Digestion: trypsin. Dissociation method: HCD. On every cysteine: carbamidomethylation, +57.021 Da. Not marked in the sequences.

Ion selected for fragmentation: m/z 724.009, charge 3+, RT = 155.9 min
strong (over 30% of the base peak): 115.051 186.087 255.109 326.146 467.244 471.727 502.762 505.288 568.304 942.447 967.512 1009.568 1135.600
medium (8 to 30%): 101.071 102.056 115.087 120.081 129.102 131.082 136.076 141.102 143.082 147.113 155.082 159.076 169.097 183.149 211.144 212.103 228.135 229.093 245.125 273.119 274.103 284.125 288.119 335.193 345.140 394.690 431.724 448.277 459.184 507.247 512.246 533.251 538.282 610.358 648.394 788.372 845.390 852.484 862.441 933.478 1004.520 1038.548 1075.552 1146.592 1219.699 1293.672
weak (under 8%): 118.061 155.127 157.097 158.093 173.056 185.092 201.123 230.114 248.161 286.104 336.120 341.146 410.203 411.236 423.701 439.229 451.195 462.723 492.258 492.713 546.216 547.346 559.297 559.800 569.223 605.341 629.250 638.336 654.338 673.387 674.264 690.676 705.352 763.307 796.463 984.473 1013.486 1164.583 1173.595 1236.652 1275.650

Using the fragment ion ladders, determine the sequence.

Since the precursor at m/z 724.009 has charge 3+, its neutral mass is 2169.005 Da.

y ladder as read from the C-terminus, with water plus a proton (19.018) as the base:
y1 147.113: +128.095 = K
y2 248.161: +101.048 = T
y3 335.193: +87.032 = S
y4 448.277: +113.084 = L/I
y5 547.346: +99.069 = V
y6 648.394: +101.048 = T
y8 852.484: +204.090 = a gap consistent with F + G
y9 967.512: +115.028 = D
y10 1038.548: +71.036 = A
y11 1135.600: +97.052 = P
y12 1236.652: +101.052 = T
y13 1293.672: +57.020 = G
From the final y ion to the whole peptide (MH+): 876.34 = an unread stretch

b ions in order from the N-terminus, measured from a proton (1.007):
b ion 115.051: +114.044 = a gap consistent with N, or G + G
b ion 186.087: +71.036 = A
b ion 273.119: +87.032 = S
b ion 459.184: +186.065 = a gap consistent with W, or A + D, or E + G
b ion 546.216: +87.032 = S

Between the cleavages of b 546.216 and y 1293.672, by the precursor mass: 331.13 = an unread stretch

Sequence with mass gaps: <114.044>AS<186.065>S<331.13>GTPAD<204.090>TVLSTK. Read L as L or I.

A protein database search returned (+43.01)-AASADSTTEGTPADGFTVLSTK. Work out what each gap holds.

(+43.01)-A weighs 114.043, for the gap of 114.044.
AD weighs 186.064, for the gap of 186.065.
TTE weighs 331.138, for the gap of 331.13.
GF weighs 204.090, for the gap of 204.090.
Peptide mass: 2169.007 Da (calculated).

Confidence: 99%
Assigned peaks:
immonium E 102.056
b1 115.051
immonium F 120.081
y1-H2O 129.102
internal-AS-CO 131.082
internal-PA-CO 141.102
y1 147.113
a2 158.093
internal-AS 159.076
internal-PA 169.097
internal-DG 173.056
b2 186.087
internal-TV 201.123
internal-ASA-H2O 212.103
internal-ASA 230.114
a3 245.125
y2 248.161
b3-H2O 255.109
b3 273.119
internal-SAD 274.103
internal-PAD 284.125
internal-TEG 288.119
b4-H2O 326.146
y3 335.193
internal-PADG 341.146
internal-ASAD 345.140
y4 448.277
b5 459.184
b6 546.216
y5 547.346
y11-H2O²⁺ 559.297
y11²⁺ 568.304
b7-H2O 629.250
y13-H2O²⁺ 638.336
y6 648.394
y8 852.484
y9 967.512
y10 1038.548
y11 1135.600
y12 1236.652
y13-H2O 1275.650
y13 1293.672